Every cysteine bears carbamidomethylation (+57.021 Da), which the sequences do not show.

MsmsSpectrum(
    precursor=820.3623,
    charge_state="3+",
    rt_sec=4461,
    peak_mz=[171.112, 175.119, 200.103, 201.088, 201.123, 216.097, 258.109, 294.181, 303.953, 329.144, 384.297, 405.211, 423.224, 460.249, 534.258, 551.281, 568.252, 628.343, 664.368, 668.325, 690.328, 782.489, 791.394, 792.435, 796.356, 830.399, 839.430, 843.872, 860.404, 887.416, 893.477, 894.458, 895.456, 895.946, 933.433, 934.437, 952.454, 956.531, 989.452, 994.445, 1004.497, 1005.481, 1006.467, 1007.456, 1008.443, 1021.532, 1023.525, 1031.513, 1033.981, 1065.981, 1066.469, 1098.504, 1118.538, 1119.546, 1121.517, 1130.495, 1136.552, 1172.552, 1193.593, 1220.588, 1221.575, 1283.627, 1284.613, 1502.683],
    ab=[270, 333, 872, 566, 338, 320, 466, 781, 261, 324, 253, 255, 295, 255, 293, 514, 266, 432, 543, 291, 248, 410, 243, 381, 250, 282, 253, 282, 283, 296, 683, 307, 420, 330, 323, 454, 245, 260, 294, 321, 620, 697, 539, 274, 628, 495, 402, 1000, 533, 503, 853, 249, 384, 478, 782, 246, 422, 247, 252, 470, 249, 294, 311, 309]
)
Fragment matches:
  200.103 b_3
  258.109 int(GAE)
  294.181 y_2
  329.144 b_4
  405.211 y_3-18
  423.224 y_3
  534.258 y_4-17
  551.281 y_4
  664.368 y_5
  792.435 y_6
  843.872 y_13^2
  893.477 y_7
  1004.497 y_8-17
  1007.456 b_11
  1021.532 y_8
  1033.981 y_18-64^2
  1065.981 y_18^2
  1098.504 y_19-64^2
  1130.495 y_19^2
Best hit: AGAEGSSNVFSM(+15.99)FDQTQIQEFK and a sodium ion in place of a proton (+21.982 Da), position not fixed by the fragments (0.90)
Neutral mass: 2458.065 Da

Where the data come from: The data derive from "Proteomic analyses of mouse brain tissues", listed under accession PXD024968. Sample from Mus musculus. Tissue proteins run briefly into an SDS-PAGE gel, single band excised, trypsin digested; label-free shotgun LC-MS/MS on a Q Exactive HF; Mascot search against mouse SwissProt. Proteins were proteolysed with trypsin. Spectra were recorded on Q Exactive HF using HCD fragmentation.